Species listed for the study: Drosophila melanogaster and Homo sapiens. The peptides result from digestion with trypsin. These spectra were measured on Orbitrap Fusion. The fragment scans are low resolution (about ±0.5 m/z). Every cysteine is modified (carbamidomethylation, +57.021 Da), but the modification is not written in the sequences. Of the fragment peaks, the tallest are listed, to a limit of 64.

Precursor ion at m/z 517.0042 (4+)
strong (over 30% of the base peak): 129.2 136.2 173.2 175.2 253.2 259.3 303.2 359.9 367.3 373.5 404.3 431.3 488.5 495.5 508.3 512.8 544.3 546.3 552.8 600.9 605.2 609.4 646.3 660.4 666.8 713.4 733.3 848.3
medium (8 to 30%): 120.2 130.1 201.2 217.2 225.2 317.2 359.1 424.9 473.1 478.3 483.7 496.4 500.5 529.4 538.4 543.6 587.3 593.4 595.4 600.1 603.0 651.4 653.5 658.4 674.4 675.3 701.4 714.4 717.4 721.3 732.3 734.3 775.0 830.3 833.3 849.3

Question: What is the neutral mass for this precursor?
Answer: The m/z less the proton mass (1.00728), all multiplied by 4, is 2063.988 Da.

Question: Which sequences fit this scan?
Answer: DHKDHIDENLDSELTKR
Conf.: 99%
Other candidates: none

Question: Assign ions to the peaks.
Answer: [(175.2, "y1+"), (225.2, "a2+"), (253.2, "b2+"), (303.2, "y2+"), (317.2, "b5++"), (404.3, "y3+"), (424.9, "y7++"), (431.3, "b7++"), (478.3, "b4-H2O+ or y12+++"), (512.8, "precursor-H2O++++"), (538.4, "y9++"), (552.8, "b9++"), (603.0, "y10++"), (609.4, "b10++"), (646.3, "y5+"), (660.4, "y11++"), (666.8, "b11++"), (701.4, "b12-H2O++"), (733.3, "y6+"), (734.3, "y6+ M+1"), (775.0, "b13++"), (848.3, "y7+"), (849.3, "y7+ M+1")]

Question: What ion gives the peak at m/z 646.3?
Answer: The ion y5+ accounts for m/z 646.3: the last 5 residues (ELTKR), charge 1+.